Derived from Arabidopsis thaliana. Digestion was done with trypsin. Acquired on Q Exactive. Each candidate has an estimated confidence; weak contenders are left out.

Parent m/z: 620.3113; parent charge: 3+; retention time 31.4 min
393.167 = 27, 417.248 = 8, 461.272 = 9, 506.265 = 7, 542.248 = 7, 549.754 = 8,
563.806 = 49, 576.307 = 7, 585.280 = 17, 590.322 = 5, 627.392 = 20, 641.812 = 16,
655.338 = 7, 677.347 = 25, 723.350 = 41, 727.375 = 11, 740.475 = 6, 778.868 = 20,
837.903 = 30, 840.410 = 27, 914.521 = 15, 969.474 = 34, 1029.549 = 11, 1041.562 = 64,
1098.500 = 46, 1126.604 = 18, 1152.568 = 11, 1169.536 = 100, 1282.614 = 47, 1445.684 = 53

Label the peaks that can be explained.
y4 461.272, y5 590.322, y6 677.347, y7 840.410, y9 1098.500, y9^2 549.754, y10 1169.536, y10^2 585.280, y11 1282.614, y11^2 641.812, y12 1445.684, y12^2 723.350, y14^2 837.903, y13-NH3^2 778.868, ITQY internal 506.265

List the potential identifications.
AITQYLAEEYSEKGEK 99%
Apparently also in the isolation window: IPDSEIIVEPK, 2+, precursor 620.35. Ions: b5 542.248, y8 914.521, y9 1029.549, y10 1126.604